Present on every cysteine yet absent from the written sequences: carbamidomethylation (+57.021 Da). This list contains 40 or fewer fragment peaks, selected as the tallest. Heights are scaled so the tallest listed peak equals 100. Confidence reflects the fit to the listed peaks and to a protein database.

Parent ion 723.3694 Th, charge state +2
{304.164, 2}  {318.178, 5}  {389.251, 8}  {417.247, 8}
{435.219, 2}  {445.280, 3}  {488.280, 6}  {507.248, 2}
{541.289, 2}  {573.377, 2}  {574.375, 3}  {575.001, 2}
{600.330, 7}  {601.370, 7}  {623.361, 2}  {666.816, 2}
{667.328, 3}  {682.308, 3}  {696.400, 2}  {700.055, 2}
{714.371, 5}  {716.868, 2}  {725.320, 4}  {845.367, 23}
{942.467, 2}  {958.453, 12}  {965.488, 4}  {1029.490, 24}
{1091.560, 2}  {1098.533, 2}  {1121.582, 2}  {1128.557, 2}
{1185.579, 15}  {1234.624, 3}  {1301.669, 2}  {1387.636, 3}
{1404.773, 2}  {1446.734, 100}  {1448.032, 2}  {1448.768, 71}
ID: IFGVAIYTGM(ox)ETK (0.99)
Elemental formula: C66H104N14O20S; Explained intensity: 36%; Bond coverage: 6 of 12; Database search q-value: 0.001; Observed mass: 1444.724 Da; Residues whose order the peaks leave open: I1-F2, T8-K13
Interpreted peaks:
ion	m/z
internal-FGV	304.164
b3	318.178
a4	389.251
b4	417.247
internal-IYTG	435.219
b5	488.280
a6	573.377
b6	601.370
y6	682.308
y7	845.367
y8	958.453
y9-CH4SO	965.488
y9	1029.490
y11-CH4SO	1121.582
y10	1128.557
y11	1185.579

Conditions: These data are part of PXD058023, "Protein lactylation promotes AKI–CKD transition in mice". The sample was taken from Mus musculus. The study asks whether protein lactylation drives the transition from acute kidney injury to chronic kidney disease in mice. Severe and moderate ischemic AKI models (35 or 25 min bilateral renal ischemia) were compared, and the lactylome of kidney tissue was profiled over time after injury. The peptides result from digestion with trypsin. The peptides were measured on timsTOF Pro. Where isotope peaks gave a fragment's charge, it was converted to its singly charged m/z.